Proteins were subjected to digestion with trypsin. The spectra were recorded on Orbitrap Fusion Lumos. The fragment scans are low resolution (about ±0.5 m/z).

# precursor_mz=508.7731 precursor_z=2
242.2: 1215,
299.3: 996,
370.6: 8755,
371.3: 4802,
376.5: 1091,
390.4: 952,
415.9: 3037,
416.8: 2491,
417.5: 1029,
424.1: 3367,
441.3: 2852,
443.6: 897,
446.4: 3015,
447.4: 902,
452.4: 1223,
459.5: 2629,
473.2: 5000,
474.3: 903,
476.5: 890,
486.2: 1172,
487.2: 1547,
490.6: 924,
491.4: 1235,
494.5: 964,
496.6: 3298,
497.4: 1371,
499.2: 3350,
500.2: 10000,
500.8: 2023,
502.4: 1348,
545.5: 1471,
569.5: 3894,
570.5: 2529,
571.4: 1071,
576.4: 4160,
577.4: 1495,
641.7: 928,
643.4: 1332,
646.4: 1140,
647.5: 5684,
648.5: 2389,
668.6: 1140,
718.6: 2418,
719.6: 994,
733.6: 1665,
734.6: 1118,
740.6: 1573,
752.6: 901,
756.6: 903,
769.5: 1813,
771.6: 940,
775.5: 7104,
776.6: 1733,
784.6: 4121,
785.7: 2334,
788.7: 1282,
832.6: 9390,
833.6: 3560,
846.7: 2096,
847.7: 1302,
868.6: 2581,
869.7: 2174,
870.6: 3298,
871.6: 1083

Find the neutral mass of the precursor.
1015.532 Da; that is (m/z − 1.00728) times 2.

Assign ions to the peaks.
[(390.4, "y4+"), (576.4, "y6+ +AD"), (647.5, "y7+ +A"), (718.6, "y8+ +A"), (832.6, "y9+ +N"), (299.3, "b3+ +AIN"), (441.3, "b5+ +AA"), (771.6, "b9+"), (870.6, "b10+ +V"), (500.2, "precursor-H2O++"), (577.4, "y6+ isotope"), (648.5, "y7+ isotope"), (719.6, "y8+ isotope"), (833.6, "y9+ isotope"), (871.6, "b10+ isotope")]

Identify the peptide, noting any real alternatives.
AINAAADSGVK
Chance of being right: 99%
Other contenders: none found

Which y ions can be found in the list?
y4, y6, y7, y8 and y9.

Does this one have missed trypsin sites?
No missed sites.